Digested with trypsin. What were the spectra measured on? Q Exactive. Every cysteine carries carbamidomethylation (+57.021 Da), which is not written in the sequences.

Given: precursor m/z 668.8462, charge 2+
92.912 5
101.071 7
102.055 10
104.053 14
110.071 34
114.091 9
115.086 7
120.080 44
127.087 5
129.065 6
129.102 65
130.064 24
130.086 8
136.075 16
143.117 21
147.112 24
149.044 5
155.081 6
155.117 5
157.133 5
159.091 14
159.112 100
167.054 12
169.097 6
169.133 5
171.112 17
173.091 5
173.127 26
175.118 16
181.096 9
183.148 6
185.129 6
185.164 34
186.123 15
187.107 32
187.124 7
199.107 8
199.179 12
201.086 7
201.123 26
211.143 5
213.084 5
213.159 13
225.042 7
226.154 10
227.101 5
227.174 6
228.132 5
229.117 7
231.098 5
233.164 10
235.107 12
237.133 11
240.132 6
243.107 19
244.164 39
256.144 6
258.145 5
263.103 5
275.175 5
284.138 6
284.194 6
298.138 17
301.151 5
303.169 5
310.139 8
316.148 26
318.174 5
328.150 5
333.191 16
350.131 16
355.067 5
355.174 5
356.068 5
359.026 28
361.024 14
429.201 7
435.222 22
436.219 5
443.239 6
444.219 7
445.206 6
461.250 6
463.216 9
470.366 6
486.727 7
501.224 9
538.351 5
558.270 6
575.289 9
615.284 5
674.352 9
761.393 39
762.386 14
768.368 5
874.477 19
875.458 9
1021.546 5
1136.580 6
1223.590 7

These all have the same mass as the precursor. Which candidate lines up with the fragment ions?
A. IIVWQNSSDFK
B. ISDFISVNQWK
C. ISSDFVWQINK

Candidate B, ISDFISVNQWK. Matches among the b and y ions: 3 for A, 13 for B and 4 for C.

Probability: 0.99
Annotation: {"Q immonium": 101.071, "F immonium": 120.080, "y1-H2O": 129.102, "y1-NH3": 130.086, "y1": 147.112, "W immonium": 159.091, "a2": 173.127, "b2": 201.123, "b3-H2O": 298.138, "internal-SVN": 301.151, "b3": 316.148, "y2": 333.191, "internal-SDF": 350.131, "a4": 435.222, "y3-H2O": 443.239, "y3-NH3": 444.219, "b4-H2O": 445.206, "y3": 461.250, "b4": 463.216, "y4-NH3": 558.270, "y4": 575.289, "y5": 674.352, "y6": 761.393, "y7": 874.477, "y8": 1021.546, "y9": 1136.580, "y10": 1223.590}